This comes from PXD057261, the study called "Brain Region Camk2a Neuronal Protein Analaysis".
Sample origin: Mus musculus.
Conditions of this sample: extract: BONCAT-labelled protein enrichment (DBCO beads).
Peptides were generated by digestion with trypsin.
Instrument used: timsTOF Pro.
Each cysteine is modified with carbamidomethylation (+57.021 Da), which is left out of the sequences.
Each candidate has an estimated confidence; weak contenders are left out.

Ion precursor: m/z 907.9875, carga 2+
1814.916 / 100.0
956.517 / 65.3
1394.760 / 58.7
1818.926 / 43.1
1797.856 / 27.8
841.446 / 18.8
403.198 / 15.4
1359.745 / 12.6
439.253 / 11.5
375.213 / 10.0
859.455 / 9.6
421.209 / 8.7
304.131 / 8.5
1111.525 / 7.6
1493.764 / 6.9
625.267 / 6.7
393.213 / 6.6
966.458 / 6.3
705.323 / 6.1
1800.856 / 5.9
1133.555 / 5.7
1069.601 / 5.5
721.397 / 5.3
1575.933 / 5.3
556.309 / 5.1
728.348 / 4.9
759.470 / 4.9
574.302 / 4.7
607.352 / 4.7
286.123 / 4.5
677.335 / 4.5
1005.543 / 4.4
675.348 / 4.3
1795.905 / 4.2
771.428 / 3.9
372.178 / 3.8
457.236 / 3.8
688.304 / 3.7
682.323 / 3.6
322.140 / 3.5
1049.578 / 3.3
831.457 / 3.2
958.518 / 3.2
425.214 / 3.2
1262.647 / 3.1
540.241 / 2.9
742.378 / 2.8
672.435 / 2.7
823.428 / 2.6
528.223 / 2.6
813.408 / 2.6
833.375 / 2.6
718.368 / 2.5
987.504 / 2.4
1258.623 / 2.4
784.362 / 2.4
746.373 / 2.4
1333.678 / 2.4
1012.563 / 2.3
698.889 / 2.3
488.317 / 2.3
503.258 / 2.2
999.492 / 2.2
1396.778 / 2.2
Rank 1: FSSVPDLIPALTAAEQR, probability 0.99
Elemental formula: C81H131N21O26
Theoretical neutral mass: 1813.9574 Da
Precursor mass error: +1.7 ppm
Share of listed intensity explained: 39%
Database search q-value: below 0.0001
Source protein: Serine/threonine-protein phosphatase 4 regulatory subunit 4 (Ppp4r4, Q8C0Y0)
Location: 479-495
Taxon: Mus musculus
Observed mass: 1813.960 Da
Residues the ladder does not order: F1-S3, P5-L7, A10-L11, A14-R17
Explained peaks: b3-H2O = 304.131; b3 = 322.140; a4 = 393.213; b4-H2O = 403.198; b4 = 421.209; PDLI internal = 439.253; y4 = 503.258; y5 = 574.302; y6 = 675.348; b7 = 746.373; a8 = 831.457; b8-H2O = 841.446; b8 = 859.455; b9 = 956.517; y10 = 1069.601; y13 = 1394.760